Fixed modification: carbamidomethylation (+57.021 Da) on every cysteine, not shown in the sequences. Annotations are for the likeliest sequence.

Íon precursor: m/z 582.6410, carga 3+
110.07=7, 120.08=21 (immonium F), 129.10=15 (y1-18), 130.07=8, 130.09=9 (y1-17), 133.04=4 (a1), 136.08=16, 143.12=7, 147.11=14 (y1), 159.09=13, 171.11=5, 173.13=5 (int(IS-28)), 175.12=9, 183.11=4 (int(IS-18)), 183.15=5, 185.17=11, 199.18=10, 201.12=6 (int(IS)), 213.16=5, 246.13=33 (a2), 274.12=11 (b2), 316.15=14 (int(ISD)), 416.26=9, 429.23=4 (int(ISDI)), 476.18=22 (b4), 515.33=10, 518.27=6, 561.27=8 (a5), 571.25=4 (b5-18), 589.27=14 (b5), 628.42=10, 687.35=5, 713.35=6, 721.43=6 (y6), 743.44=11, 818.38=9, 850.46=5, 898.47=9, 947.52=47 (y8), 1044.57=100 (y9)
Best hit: CISDILPPEFLEGKK
Confidence: confident
PTMs: only the fixed ones
Elemental formula: C79H128N18O24S
Share of listed intensity explained: 66%
Bond coverage: 7 of 14
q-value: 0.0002
Observed mass: 1744.901 Da
Residues the ladder does not order: C1-I2, S3-D4, P8-E9, F10-K14

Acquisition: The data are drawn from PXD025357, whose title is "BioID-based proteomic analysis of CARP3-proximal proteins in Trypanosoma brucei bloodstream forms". Sampled organism(s): Trypanosoma brucei. Digested with trypsin. Data acquired on Q Exactive. These are deconvoluted peaks, so an ion of higher charge, the precursor included, can appear at its 1+ m/z.